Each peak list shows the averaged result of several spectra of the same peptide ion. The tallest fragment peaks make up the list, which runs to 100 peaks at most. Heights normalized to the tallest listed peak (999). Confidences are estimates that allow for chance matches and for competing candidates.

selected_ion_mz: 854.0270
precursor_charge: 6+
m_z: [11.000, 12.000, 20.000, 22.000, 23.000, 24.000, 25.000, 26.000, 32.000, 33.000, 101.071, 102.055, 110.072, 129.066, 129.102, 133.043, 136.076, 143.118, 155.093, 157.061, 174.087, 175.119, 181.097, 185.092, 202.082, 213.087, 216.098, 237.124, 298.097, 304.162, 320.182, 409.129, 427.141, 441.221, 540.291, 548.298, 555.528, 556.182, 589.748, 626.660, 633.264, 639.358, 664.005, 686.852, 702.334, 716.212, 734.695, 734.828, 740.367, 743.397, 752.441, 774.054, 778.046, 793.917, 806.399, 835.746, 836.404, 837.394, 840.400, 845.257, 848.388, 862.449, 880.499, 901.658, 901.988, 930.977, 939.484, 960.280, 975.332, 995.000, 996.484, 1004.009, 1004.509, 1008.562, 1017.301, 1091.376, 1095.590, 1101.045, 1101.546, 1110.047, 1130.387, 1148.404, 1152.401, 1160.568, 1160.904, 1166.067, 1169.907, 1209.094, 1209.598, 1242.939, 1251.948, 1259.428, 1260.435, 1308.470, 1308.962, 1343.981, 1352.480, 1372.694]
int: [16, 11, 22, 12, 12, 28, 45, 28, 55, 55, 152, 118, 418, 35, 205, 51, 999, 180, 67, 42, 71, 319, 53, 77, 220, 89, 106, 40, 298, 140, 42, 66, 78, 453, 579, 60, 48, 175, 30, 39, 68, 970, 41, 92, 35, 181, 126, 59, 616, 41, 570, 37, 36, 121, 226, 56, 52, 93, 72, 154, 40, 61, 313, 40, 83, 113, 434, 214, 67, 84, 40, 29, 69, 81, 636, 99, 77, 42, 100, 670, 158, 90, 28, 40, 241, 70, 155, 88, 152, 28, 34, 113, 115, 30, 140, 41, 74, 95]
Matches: {"HC(cam)EEC(cam)EDGLENYC(cam)DHMTGTYNSPTPDEPGHTLGGYSQQIVVHER": "99%"}
Modifications: carbamidomethylation on C2, carbamidomethylation on C5 and carbamidomethylation on C13
Chemical formula: C212H312N62O79S4
Protein: Aldehyde reductase YahK (yahK, P75691)
Protein positions: 95-138
Taxon: Escherichia coli
Order taken from the database: H1-C2, N11-T19, Y20-N21, P25-D26, P28-G29, G33-Y35
Assignments: 101.071 [immonium Q], 102.055 [immonium E], 110.072 [immonium H], 133.043 [immonium C(cam)], 136.076 [immonium Y], 174.087 [int. NS-28], 175.119 [y1], 185.092 [int. SP], 202.082 [int. NS], 213.087 [int. PD], 216.098 [int. SQ], 298.097 [b2], 304.162 [y2], 320.182 [y5^2], 409.129 [b3-18], 427.141 [b3], 441.221 [y3], 540.291 [y4], 548.298 [y9^2], 556.182 [b4], 626.660 [y17^3], 633.264 [int. PDEPGH], 639.358 [y5], 686.852 [y12^2], 716.212 [b5], 740.367 [y20^3], 743.397 [y13^2], 752.441 [y6], 774.054 [y21^3], 793.917 [y14^2], 806.399 [y22^3], 845.257 [b6], 862.449 [y15^2], 880.499 [y7], 901.658 [b22^3], 901.988 [b22^3 iso1], 930.977 [y17-17^2], 939.484 [y17^2], 960.280 [b7], 995.000 [y18-18^2], 1004.009 [y18^2], 1004.509 [y18^2 iso1], 1008.562 [y8], 1017.301 [b8], 1095.590 [y9], 1101.045 [y20-18^2], 1101.546 [y20-18^2 iso1], 1110.047 [y20^2], 1130.387 [b9], 1160.568 [y21^2], 1160.904 [b19-18^2], 1169.907 [b19^2], 1209.094 [y22^2], 1209.598 [y22^2 iso1], 1242.939 [b20-17^2], 1259.428 [b10], 1260.435 [b10 iso1], 1308.470 [b21^2], 1372.694 [y12]

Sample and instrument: This sample is of Escherichia coli origin. Fragmentation technique: HCD.